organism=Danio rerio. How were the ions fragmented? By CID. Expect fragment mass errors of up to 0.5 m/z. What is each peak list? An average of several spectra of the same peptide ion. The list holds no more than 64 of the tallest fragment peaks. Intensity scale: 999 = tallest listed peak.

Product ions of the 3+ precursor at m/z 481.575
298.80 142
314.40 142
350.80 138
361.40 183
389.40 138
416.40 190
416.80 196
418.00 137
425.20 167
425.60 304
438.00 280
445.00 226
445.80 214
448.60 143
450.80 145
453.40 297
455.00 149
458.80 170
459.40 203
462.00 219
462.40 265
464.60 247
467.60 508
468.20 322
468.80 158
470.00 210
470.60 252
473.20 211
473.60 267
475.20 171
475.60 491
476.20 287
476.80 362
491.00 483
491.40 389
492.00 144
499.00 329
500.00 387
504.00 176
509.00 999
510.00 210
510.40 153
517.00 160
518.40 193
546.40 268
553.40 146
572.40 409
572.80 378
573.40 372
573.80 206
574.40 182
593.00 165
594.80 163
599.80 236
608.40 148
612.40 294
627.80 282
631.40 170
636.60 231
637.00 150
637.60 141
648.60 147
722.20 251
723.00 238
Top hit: GLQYMQGGVASGFK
Probability correct: 0.99
Other candidates: none
Elemental formula: C64H99N17O19S | Calculated mass: 1441.7024 Da | Matched intensity: 30% | Order not fixed by the main ion series: G1-L2, G7-V9, S11-F13
Explained peaks:
298.80 142 ?
314.40 142 ?
350.80 138 ?
361.40 183 ?
389.40 138 ?
416.40 190 ?
416.80 196 ?
418.00 137 ?
425.20 167 ?
425.60 304 y9^2
438.00 280 y4
445.00 226 ?
445.80 214 ?
448.60 143 ?
450.80 145 ?
453.40 297 ?
455.00 149 ?
458.80 170 ?
459.40 203 ?
462.00 219 b4
462.40 265 ?
464.60 247 ?
467.60 508 b9^2
468.20 322 ?
468.80 158 ?
470.00 210 ?
470.60 252 ?
473.20 211 ?
473.60 267 ?
475.20 171 ?
475.60 491 prec-H2O^3
476.20 287 ?
476.80 362 ?
491.00 483 y10^2
491.40 389 ?
492.00 144 ?
499.00 329 ?
500.00 387 ?
504.00 176 ?
509.00 999 y5
510.00 210 y5 M+1
510.40 153 ?
517.00 160 ?
518.40 193 ?
546.40 268 ?
553.40 146 ?
572.40 409 y11^2
572.80 378 ?
573.40 372 ?
573.80 206 ?
574.40 182 ?
593.00 165 b5
594.80 163 ?
599.80 236 ?
608.40 148 ?
612.40 294 ?
627.80 282 ?
631.40 170 ?
636.60 231 y12^2
637.00 150 ?
637.60 141 ?
648.60 147 b13^2
722.20 251 y8
723.00 238 ?